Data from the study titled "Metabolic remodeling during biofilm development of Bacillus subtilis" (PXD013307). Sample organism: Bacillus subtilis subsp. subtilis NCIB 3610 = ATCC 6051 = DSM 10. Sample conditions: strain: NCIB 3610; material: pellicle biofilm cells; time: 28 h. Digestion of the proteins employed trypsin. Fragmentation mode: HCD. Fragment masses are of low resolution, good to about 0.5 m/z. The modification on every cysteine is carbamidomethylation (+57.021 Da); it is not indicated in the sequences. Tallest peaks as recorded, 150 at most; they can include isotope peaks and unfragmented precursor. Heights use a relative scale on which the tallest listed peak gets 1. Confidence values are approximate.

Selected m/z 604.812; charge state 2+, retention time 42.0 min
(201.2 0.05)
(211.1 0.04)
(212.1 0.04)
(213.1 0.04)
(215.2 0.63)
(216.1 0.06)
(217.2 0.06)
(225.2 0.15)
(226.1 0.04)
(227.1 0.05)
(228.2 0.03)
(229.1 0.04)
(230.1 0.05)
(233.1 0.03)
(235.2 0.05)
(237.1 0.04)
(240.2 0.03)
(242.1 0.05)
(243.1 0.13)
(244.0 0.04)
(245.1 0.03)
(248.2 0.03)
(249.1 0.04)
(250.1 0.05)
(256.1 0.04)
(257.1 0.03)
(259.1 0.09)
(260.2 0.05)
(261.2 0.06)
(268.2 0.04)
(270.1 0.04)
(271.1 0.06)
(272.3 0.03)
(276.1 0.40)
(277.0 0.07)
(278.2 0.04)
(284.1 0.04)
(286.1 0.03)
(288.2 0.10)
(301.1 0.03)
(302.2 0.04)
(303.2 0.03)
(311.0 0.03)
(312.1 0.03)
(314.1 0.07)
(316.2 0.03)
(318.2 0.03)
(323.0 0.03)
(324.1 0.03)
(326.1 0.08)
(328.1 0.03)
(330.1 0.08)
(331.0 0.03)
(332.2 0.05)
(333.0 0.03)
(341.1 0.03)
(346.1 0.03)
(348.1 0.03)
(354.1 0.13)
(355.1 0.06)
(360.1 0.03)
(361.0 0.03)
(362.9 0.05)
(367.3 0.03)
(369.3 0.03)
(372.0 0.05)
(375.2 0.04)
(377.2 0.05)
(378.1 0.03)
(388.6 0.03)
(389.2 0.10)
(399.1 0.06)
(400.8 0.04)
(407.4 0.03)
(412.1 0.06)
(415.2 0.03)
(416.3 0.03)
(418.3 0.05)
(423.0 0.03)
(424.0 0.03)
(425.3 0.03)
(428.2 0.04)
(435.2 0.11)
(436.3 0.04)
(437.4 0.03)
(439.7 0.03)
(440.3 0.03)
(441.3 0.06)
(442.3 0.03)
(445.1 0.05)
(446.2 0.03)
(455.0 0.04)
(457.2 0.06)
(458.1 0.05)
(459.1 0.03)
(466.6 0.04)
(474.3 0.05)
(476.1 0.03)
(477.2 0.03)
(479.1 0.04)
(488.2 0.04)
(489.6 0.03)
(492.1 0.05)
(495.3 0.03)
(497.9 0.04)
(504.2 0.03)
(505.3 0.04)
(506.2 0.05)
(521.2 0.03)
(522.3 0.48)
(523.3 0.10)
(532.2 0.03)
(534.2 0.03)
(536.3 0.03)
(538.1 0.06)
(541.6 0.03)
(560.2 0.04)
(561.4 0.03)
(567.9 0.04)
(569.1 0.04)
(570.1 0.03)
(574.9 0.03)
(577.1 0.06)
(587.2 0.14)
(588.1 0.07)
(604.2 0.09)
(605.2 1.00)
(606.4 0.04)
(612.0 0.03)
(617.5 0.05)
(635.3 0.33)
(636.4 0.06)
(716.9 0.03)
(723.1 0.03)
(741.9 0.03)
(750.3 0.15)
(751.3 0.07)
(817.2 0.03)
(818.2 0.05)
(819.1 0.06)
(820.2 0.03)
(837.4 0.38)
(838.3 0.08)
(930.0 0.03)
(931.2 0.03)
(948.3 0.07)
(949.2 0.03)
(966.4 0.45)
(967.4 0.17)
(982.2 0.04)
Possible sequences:
1) EIESDISFIR, probability 99%
Modified residues: none
Elemental formula: C53H85N13O19
Calculated monoisotopic mass: 1207.6085 Da
Species: Bacillus subtilis
Residues whose order the peaks leave open: E1-I2, I9-R10
Explained peaks:
  288.2 y2
  435.2 y3
  522.3 y4
  635.3 y5
  750.3 y6
  837.4 y7
  966.4 y8
  243.1 b2
  372.0 b3
  271.1 y2-NH3
  504.2 y4-H2O
  505.3 y4-NH3
  225.2 b2-H2O
  354.1 b3-H2O
  441.3 b4-H2O
  215.2 a2
  436.3 y3 isotope
  523.3 y4 isotope
  636.4 y5 isotope
  751.3 y6 isotope
  838.3 y7 isotope
  967.4 y8 isotope